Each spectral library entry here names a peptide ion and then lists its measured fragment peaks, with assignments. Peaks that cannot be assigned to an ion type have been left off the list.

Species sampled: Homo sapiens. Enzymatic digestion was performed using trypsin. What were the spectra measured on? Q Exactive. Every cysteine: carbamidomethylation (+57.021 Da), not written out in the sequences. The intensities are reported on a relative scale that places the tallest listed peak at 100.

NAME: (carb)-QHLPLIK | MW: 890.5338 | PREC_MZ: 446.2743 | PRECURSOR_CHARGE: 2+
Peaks
129.102 (8) "y1-H2O"; 130.086 (12) "y1-NH3"; 144.077 (3) "a1"; 147.113 (11) "y1"; 172.072 (4) "b1"; 183.149 (5) "int LP-CO"
211.145 (15) "int LP"; 223.156 (5) "int HL-CO"; 242.187 (3) "y2-H2O"; 251.151 (15) "int HL"; 260.197 (20) "y2"; 281.137 (3) "a2"
292.104 (32) "b2-NH3"; 309.131 (41) "b2"; 324.229 (17) "int LPL"; 360.742 (20) "y6²⁺"; 373.282 (7) "y3"; 394.220 (4) "a3"
405.189 (53) "b3-NH3"; 422.215 (55) "b3"; 437.312 (4) "int LPLI"; 437.762 (9) "parent-NH3²⁺"; 461.289 (15) "int HLPL"; 470.335 (100) "y4"
502.242 (21) "b4-NH3"; 519.270 (10) "b4"; 583.419 (33) "y5"; 604.354 (4) "a5"; 615.326 (57) "b5-NH3"; 632.352 (25) "b5"
720.479 (21) "y6"
Confidence: strong, 85%

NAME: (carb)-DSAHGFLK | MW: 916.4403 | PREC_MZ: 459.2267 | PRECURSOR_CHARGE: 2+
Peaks
120.081 (2) "imm F"; 129.102 (15) "y1-H2O"; 130.086 (18) "y1-NH3"; 131.045 (7) "a1"; 147.113 (19) "y1"; 159.040 (8) "b1"
195.088 (6) "int HG"; 205.097 (3) "int GF"; 209.103 (2) "int AH"; 228.061 (11) "b2-H2O"; 242.185 (2) "y2-H2O"; 246.072 (9) "b2"
260.197 (14) "y2"; 266.125 (2) "int AHG"; 278.126 (2) "int SAH-H2O"; 296.136 (6) "int SAH"; 299.098 (5) "b3-H2O"; 301.176 (32) "y5²⁺"
317.108 (2) "b3"; 318.181 (2) "int GFL"; 336.696 (9) "y6²⁺"; 342.156 (23) "int HGF"; 353.156 (7) "int SAHG"; 380.211 (25) "y7²⁺"
407.265 (8) "y3"; 413.193 (6) "int AHGF"; 426.172 (9) "a4"; 450.714 (3) "parent-NH3²⁺"; 454.169 (18) "b4"; 455.240 (24) "int HGFL"
464.287 (75) "y4"; 493.179 (7) "b5-H2O"; 511.190 (68) "b5"; 601.346 (100) "y5"; 630.264 (54) "a6"; 640.246 (11) "b6-H2O"
658.259 (71) "b6"; 672.383 (48) "y6"; 759.416 (42) "y7"
Confidence: strong, 90%